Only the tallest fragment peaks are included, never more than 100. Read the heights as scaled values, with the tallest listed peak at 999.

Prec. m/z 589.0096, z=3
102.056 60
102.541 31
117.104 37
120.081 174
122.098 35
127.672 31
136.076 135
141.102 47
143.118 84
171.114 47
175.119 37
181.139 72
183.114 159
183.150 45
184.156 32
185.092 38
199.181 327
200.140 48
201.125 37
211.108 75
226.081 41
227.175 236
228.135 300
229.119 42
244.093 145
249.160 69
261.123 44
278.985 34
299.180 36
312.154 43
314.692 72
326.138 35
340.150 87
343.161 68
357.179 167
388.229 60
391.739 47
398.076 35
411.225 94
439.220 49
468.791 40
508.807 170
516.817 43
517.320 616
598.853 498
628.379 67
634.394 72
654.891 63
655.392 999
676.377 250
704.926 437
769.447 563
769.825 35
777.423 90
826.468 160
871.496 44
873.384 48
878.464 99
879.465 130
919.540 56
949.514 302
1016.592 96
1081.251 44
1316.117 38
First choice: LNEVLYPPLR[+6.0201]PSQAR[+6.0201]
Match confidence: 0.99
Molecular formula: C67[13C]12H129N23O22
Calculated mass: 1764.0085 Da
Precursor mass error: -0.9 ppm
Matched intensity: 61%
Taxon: Homo sapiens
Measured neutral mass: 1764.007 Da
Interpreted peaks: 102.056 -> Imm-E, 136.076 -> Imm-Y, 181.139 -> y1, 185.092 -> int. PS, 200.140 -> a2, 201.125 -> int. EV-CO, 211.108 -> b2-NH3, 226.081 -> int. NE-H2O, 228.135 -> b2, 229.119 -> int. EV, 244.093 -> int. NE, 261.123 -> int. YP, 340.150 -> b3-NH3, 343.161 -> int. NEV, 357.179 -> b3, 439.220 -> b4-NH3, 468.791 -> y8++, 508.807 -> y9-NH3++, 517.320 -> y9++, 598.853 -> y10++, 655.392 -> y11++, 704.926 -> y12++, 769.447 -> y13++, 826.468 -> y14++, 919.540 -> y8-NH3, 1016.592 -> y9-NH3

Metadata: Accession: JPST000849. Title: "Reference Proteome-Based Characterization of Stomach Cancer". Taxonomy: Homo sapiens. Experimental condition: strain: SNU-1; material: cells; health: stomach cancer; fraction: fraction 7. The protease used was trypsin. Acquisition details: instrument Q Exactive, fragmentation HCD.